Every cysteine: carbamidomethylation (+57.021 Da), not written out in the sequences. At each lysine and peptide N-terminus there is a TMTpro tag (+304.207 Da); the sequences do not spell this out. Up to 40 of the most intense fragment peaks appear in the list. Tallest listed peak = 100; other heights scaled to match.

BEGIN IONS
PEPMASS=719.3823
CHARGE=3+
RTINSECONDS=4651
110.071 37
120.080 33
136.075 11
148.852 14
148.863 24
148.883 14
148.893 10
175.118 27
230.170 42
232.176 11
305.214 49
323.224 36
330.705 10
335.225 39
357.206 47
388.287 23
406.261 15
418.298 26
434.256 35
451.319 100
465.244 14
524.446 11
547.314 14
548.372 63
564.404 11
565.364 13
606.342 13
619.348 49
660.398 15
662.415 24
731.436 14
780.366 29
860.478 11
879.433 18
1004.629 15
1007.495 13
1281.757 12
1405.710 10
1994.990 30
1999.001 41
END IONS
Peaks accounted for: 451.32: y1; 565.36: y2; 662.42: y3; 547.31: b2; 660.40: b3; 731.44: b4; 860.48: b5; 305.21: intact tag
Peptide: QNLAEMGLAM[Oxidation]DPNK (0.60) or QNLAEM[Oxidation]GLAMDPNK (0.35)
The site of the modification is ambiguous.

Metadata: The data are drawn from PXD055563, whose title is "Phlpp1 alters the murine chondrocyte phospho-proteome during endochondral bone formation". The specimen is from Mus musculus. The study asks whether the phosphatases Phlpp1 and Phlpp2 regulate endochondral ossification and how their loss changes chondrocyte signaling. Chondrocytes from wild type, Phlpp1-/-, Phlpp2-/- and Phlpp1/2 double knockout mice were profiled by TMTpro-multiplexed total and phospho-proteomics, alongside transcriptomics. Recorded for this sample: material: chondrocytes; extract: total protein (unenriched); fraction: 02. The sample was digested using trypsin. What were the spectra measured on? Orbitrap Fusion Lumos.